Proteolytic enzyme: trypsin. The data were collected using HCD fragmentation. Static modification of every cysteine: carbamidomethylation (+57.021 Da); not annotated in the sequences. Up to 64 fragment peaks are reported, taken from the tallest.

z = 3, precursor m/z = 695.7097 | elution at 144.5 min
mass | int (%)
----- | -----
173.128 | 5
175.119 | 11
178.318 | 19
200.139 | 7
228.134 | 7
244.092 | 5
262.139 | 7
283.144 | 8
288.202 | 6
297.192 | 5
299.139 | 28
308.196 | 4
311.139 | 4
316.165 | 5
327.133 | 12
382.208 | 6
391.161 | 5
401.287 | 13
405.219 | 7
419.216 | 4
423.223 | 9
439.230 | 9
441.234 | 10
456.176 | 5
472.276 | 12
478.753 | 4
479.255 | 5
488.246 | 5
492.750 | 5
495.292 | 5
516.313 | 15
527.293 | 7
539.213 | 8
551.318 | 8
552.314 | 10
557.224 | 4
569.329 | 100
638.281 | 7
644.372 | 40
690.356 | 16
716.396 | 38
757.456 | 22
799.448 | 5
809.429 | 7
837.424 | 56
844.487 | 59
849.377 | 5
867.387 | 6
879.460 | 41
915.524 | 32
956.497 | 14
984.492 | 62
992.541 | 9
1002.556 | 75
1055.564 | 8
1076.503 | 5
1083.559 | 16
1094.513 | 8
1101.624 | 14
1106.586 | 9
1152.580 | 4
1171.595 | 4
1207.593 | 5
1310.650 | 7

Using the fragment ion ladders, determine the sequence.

The precursor m/z of 695.7097 at charge 3+ translates to a neutral mass of 2084.107 Da.

y series, reading in from the C-terminus, initial value water plus a proton (19.018):
y1 175.119: +156.101 = R
y2 288.202: +113.083 = L/I
y3 401.287: +113.085 = L/I
y4 516.313: +115.026 = D
y5 644.372: +128.059 = Q
y6 757.456: +113.084 = L/I
y7 844.487: +87.031 = S
y8 915.524: +71.037 = A
y9 1002.556: +87.032 = S
y10 1101.624: +99.068 = V
Remainder from the last y ion to MH+: 983.49 = a stretch of undetermined residues

From a start of one proton (1.007), the b ions read from the N-terminal end:
b(n) 527.293: +526.286 = a stretch of undetermined residues
b(n) 690.356: +163.063 = Y
b(n) 837.424: +147.068 = F
b(n) 984.492: +147.068 = F
b(n) 1083.559: +99.067 = V

These steps get as far as <526.286>YFFVSASLQDLLR, leaving the gaps open. Any L could be I.

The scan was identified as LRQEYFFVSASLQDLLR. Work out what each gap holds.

- LRQE: calculated 526.286, observed 526.286
Peptide mass: 2084.105 Da (calculated).

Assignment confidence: 99%
Fragment assignments:
175.119	y1+
288.202	y2+
401.287	y3+
516.313	y4+
644.372	y5+
757.456	y6+
844.487	y7+
915.524	y8+
1002.556	y9+
1101.624	y10+
551.318	y10++
527.293	b4+
690.356	b5+
837.424	b6+
419.216	b6++
984.492	b7+
492.750	b7++
1083.559	b8+
1152.580	b9-H2O+
1310.650	b11-H2O+
809.429	a6+
956.497	a7+
1055.564	a8+
244.092	QD internal
283.144	YF-CO internal
311.139	YF internal
Probably co-isolated: YYETVGPGLNIYFPPIDK [z=3] - y2+ 262.139, b2+ 327.133, b3+ 456.176, y4+ 472.276, b4+ 557.224, y5+ 569.329, y6+ 716.396, b8+ 867.387, y7+ 879.460, y8+ 992.541, b10+ 1094.513, y9+ 1106.586, b11+ 1207.593